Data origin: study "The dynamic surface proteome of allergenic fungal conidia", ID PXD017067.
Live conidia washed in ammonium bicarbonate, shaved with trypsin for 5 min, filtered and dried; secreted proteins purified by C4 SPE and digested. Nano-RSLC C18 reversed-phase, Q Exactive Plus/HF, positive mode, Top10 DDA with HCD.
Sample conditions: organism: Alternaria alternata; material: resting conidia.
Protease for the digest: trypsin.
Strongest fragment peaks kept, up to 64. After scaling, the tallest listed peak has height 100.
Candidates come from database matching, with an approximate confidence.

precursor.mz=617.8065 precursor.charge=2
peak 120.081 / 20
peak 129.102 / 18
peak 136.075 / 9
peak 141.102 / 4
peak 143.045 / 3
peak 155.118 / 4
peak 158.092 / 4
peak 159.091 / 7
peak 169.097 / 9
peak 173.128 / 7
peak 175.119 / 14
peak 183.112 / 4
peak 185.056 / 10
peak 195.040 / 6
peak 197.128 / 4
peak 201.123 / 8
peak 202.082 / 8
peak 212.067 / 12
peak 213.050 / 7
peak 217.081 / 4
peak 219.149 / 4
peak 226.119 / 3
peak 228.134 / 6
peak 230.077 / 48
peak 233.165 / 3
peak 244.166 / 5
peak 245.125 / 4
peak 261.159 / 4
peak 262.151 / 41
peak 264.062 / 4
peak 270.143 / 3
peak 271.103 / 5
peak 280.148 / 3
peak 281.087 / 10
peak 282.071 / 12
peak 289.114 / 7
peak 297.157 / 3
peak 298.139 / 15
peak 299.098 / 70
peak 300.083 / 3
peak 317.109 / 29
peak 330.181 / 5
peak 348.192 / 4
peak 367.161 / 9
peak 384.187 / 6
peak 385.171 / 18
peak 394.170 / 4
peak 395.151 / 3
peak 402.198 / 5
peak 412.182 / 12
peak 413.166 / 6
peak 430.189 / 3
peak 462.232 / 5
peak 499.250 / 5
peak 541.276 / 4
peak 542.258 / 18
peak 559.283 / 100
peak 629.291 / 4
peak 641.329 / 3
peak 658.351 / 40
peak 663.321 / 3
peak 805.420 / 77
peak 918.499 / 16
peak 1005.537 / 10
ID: DNSLFVPAESR
Posterior probability: 0.99
Formula: C53H83N15O19
Monoisotopic mass: 1233.5990 Da
Precursor error: -0.4 ppm
Explained intensity: 82%
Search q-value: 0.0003
From protein: 60S ribosomal protein (AA0117_g6745, A0A177D905)
Position in protein: 78-88
Measured neutral mass: 1233.598 Da
Order taken from the database: D1-N2, A8-E9
Interpreted peaks: 175.12 = y1, 262.15 = y2, 462.23 = y4, 559.28 = y5, 280.15 = y5^2+, 658.35 = y6, 805.42 = y7, 918.50 = y8, 1005.54 = y9, 230.08 = b2, 317.11 = b3, 430.19 = b4, 158.09 = y1-17, 245.13 = y2-17, 541.28 = y5-18, 542.26 = y5-17, 641.33 = y6-17, 212.07 = b2-18, 213.05 = b2-17, 299.10 = b3-18, 300.08 = b3-17, 412.18 = b4-18, 413.17 = b4-17, 202.08 = a2, 289.11 = a3, 402.20 = a4, 141.10 = int PA-28, 169.10 = int PA, 173.13 = int SL-28, 183.11 = int SL-18, 197.13 = int VP, 201.12 = int SL, 217.08 = int ES, 233.17 = int LF-28, 261.16 = int LF, 298.14 = int PAE, 330.18 = int SLF-18, 348.19 = int SLF, 385.17 = int PAES, 120.08 = imm. F